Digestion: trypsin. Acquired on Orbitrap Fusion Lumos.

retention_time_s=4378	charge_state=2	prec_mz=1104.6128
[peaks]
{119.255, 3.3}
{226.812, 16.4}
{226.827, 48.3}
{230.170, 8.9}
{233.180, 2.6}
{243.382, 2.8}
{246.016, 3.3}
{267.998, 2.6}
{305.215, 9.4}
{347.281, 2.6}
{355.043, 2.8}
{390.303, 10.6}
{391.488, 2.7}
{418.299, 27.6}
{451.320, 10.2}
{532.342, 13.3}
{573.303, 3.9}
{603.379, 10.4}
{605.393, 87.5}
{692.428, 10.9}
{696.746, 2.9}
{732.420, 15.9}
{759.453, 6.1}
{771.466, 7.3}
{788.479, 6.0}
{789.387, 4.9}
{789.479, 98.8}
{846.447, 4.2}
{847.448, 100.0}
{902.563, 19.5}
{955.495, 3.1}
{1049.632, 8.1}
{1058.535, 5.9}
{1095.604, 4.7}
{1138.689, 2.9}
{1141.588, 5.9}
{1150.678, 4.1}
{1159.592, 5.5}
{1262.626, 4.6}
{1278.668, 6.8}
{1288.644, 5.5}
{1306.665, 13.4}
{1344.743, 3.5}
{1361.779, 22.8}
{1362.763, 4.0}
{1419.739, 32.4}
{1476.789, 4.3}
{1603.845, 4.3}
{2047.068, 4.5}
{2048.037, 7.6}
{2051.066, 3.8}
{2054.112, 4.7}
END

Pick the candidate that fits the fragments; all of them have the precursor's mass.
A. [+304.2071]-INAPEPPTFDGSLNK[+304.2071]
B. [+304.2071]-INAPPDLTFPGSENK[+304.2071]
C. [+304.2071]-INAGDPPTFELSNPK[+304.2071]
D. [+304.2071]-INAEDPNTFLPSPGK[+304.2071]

Option D, [+304.2071]-INAEDPNTFLPSPGK[+304.2071].

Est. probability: 99%
Interpreted peaks:
y1 +K[+304.2071]	451.320
y3 +PG	605.393
y4 +S	692.428
y5 +P	789.479
y6 +L	902.563
y7 +F	1049.632
y8 +T	1150.678
y10 +PN	1361.779
y11 +D	1476.789
b1 +[+304.2071]-I	418.299
b2 +N	532.342
b3 +A	603.379
b4 +E	732.420
b5 +D	847.448
b7 +PN	1058.535
b8 +T	1159.592
b9 +F	1306.665
b10 +L	1419.739
y5-H2O	771.466
y10-NH3	1344.743
b8-H2O	1141.588
b9-H2O	1288.644
a1	390.303
a9	1278.668
prec-H2O++	1095.604
PNTFL internal	573.303
intact tag	305.215